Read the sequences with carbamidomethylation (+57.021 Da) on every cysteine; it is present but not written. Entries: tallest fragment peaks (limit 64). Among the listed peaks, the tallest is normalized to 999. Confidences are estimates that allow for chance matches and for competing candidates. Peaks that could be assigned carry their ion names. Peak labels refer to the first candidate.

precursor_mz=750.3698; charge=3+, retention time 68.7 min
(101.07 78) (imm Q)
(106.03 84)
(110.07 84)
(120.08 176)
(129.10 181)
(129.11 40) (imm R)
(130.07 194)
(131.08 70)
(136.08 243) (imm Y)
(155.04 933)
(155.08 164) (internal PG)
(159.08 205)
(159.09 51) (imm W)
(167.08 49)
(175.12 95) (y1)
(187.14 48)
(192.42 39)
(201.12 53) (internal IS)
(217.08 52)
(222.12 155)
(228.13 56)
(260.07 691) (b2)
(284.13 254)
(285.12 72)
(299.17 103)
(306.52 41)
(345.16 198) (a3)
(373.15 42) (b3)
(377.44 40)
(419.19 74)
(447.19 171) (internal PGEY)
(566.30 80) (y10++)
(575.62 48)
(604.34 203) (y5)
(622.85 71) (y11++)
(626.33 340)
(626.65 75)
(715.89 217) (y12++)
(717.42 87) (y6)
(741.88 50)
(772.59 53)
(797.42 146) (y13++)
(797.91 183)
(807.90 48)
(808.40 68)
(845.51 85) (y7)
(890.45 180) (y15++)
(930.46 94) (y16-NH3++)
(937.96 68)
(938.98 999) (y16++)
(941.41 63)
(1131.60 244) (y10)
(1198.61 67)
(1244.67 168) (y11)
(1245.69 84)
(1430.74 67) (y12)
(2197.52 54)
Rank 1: [+42.0106]-CGLPGEYWLGNDKISQLTR
Estimated confidence: very strong
Other contenders: none in contention
Elemental formula: C99H153N27O31S
Calculated monoisotopic mass: 2248.0947 Da
Precursor error: -3.1 ppm
Explained intensity: 52%
Protein match: Fibrinogen beta chain (FGB, P02675)
Position in protein: 316-334
Residues the ladder does not order: C1-G2, G5-E6, G10-D12, S15-T18

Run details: Sampled organism(s): Homo sapiens. The technique used to fragment the peptides was HCD.